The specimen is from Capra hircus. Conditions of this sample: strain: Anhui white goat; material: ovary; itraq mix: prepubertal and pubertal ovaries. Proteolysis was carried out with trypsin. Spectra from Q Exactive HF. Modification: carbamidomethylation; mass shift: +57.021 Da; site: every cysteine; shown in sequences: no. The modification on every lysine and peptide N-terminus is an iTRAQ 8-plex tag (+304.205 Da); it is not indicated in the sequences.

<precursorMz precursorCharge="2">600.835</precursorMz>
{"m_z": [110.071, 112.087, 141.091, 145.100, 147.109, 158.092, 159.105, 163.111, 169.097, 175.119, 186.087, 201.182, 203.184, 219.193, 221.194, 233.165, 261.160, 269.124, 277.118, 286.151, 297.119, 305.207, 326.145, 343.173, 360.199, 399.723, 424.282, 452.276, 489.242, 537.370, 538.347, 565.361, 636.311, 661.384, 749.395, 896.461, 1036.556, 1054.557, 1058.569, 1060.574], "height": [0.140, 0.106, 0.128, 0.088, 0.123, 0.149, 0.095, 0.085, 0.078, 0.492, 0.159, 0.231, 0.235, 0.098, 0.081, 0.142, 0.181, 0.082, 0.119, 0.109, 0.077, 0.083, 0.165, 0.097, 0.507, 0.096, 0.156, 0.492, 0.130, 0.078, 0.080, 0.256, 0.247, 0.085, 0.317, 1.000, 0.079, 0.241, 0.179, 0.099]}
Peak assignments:
- 112.087: immonium R-17
- 158.092: y1-17
- 175.119: y1
- 186.087: int GQ
- 233.165: int LF-28
- 261.160: int LF
- 277.118: int FE
- 286.151: y2-17
- 343.173: y3-17
- 360.199: y3
- 424.282: a1
- 452.276: b1
- 489.242: y4
- 537.370: a2
- 565.361: b2
- 636.311: y5
- 749.395: y6
Rank 1: FLFEGQR (prob. 0.99)
Formula: C49[13C]7H85N14[15N]O14
Matched intensity: 51%
Backbone bonds with an ion: 5 of 6
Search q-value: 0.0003
Order taken from the database: G5-Q6